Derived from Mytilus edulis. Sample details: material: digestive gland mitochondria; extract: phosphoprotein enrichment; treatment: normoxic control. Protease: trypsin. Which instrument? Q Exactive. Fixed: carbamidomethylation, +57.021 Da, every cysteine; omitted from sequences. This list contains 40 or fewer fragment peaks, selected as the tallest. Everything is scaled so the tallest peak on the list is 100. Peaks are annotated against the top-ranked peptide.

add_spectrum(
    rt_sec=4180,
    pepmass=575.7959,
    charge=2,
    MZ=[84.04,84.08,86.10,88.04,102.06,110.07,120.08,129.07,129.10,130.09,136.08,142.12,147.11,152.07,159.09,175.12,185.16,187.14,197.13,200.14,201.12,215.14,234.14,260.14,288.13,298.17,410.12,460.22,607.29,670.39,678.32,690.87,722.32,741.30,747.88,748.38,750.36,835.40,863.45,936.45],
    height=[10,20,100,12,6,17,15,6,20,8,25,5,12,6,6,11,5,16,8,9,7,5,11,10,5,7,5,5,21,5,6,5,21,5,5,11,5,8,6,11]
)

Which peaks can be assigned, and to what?
175.12	y1 +R
460.22	y4 +GNN
607.29	y5 +F
722.32	y6 +D
835.40	y7 +I
936.45	y8 +T
215.14	b2 +LT
748.38	b7
197.13	b2-H2O
298.17	b3-H2O
187.14	a2
86.10	immonium L/I
88.04	immonium D
120.08	immonium F

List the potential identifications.
LTTIDFGNNR
Probability correct: 0.99

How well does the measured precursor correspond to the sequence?
Calculation gives m/z 575.7962, hence an error of -0.5 ppm.

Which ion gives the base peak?
The ion immonium L/I gives the peak at m/z 86.10; it corresponds to the immonium ion of leucine or isoleucine.

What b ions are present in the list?
b2 and b7.

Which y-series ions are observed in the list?
y1, y4, y5, y6, y7 and y8.